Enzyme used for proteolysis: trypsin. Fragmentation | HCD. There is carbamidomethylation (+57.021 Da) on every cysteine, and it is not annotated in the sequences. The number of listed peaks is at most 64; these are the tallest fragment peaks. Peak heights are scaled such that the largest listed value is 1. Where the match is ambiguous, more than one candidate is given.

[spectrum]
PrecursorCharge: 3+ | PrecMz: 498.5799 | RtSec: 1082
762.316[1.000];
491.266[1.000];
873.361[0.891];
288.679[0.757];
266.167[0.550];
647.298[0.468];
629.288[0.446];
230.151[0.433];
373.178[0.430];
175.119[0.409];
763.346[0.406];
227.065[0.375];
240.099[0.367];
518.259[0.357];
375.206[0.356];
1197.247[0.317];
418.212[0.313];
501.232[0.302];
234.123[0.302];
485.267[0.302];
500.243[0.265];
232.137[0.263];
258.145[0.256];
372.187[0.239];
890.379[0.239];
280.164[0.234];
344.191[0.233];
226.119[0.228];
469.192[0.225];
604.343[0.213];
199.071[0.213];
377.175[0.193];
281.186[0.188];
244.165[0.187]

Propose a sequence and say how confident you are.
TKNFIQDEQQDK (confidence 99%)

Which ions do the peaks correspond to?
230.15 b2; 344.19 b3; 372.19 y3-H2O; 373.18 y3-NH3; 491.27 b4; 500.24 y4-H2O; 501.23 y4-NH3; 518.26 y4; 604.34 b5; 629.29 y5-H2O; 647.30 y5; 762.32 y6; 873.36 y7-NH3; 890.38 y7

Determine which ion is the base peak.
m/z 762.316 is labelled y6, which refers to the last 6 residues (DEQQDK), charge 1+.

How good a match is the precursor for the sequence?
From the calculated m/z, 498.5792, an error of +1.4 ppm follows.

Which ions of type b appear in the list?
b2, b3, b4 and b5.

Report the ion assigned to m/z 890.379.
m/z 890.379 = y7; the last 7 residues (QDEQQDK), charge 1+.